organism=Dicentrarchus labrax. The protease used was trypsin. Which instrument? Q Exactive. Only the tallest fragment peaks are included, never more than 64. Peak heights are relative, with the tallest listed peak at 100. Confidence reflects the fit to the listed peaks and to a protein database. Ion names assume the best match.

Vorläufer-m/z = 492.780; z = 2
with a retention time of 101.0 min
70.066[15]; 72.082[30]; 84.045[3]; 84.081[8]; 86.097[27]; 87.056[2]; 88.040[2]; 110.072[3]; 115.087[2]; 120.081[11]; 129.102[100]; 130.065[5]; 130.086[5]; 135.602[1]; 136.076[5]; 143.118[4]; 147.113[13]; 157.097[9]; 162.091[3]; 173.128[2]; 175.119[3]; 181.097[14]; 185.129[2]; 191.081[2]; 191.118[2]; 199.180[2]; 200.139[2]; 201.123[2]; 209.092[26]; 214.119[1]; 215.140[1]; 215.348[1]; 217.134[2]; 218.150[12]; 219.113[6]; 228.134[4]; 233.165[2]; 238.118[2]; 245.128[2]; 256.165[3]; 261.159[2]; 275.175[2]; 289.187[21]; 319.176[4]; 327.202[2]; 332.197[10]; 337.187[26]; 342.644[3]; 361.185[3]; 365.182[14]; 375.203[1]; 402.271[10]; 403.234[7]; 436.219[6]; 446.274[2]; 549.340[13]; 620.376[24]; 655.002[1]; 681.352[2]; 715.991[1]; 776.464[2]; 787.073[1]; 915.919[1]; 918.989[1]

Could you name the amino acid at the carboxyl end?
That is lysine (K).

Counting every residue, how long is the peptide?
Number of residues: 10.

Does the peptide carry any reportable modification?
Yes; cyclisation to pyroglutamate on the N-terminus.

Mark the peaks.
147.113 is y1 +K, 218.150 is y2 +A, 289.187 is y3 +A, 402.271 is y4 +I, 549.340 is y5 +F, 275.175 is y5^2, 620.376 is y6 +A, 776.464 is y8 +GV, 209.092 is b2 +[-17.0265]-QP, 365.182 is b4 +GV, 436.219 is b5 +A, 129.102 is y1-H2O, 130.086 is y1-NH3, 200.139 is y2-H2O, 201.123 is y2-NH3, 191.081 is b2-H2O, 84.045 is a1, 181.097 is a2, 238.118 is a3, 337.187 is a4, 157.097 is GV internal, 185.129 is IA internal, 191.118 is AF-CO internal, 219.113 is AF internal, 228.134 is GVA internal, 233.165 is FI-CO internal, 256.165 is IAA internal, 261.159 is FI internal, 332.197 is AFI internal, 375.203 is GVAF internal, 403.234 is AFIA internal, 70.066 is imm(P), 72.082 is imm(V), 84.081 is imm(K-NH3), 86.097 is imm(L/I), 120.081 is imm(F)

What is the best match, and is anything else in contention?
#1 [-17.0265]-QPGVAFIAAK (99%)

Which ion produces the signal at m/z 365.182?
The ion b4 accounts for m/z 365.182: the first 4 residues (QPGV), charge 1+.

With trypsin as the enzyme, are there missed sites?
It has none.

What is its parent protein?
Cathepsin D (ctsd, A0A8C4I4Q0), residues 174 to 183.

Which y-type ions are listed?
y1, y2, y3, y4, y5, y6 and y8.